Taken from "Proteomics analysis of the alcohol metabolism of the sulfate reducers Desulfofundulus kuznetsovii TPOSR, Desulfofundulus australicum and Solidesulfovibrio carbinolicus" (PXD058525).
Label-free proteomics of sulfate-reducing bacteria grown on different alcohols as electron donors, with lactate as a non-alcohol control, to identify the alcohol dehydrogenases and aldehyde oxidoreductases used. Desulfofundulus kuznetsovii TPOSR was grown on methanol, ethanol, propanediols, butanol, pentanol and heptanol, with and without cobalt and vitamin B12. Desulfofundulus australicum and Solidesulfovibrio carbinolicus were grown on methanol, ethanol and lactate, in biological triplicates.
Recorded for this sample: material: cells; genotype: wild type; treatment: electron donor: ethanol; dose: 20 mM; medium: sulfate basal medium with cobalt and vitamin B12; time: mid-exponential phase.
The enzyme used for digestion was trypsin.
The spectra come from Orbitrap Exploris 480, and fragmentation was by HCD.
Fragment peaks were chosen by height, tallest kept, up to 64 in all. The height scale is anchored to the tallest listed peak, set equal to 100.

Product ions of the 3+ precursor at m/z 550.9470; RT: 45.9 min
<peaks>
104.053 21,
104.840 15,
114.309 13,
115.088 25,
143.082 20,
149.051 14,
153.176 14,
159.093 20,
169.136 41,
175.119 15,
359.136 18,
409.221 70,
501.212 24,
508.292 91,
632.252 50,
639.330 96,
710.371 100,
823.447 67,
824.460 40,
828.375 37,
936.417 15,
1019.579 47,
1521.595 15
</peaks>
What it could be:
1. AADWGMPVLAMVYAR, confident
Formula: C75H115N19O19S2; Theoretical neutral mass: 1649.8058 Da; Mass error: +8.1 ppm; Intensity explained: 81%; Bonds covered: 9 of 14; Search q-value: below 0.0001
What each peak is: 175.119 [y1 +R]; 409.221 [y3 +YA]; 508.292 [y4 +V]; 639.330 [y5 +M]; 710.371 [y6 +A]; 823.447 [y7 +L]; 1019.579 [y9 +PV]; 143.082 [b2 +AA]; 501.212 [b5 +DWG]; 632.252 [b6 +M]; 828.375 [b8 +PV]; 115.088 [a2]; 359.136 [internal DWG]; 104.053 [Imm-M]; 159.093 [Imm-W]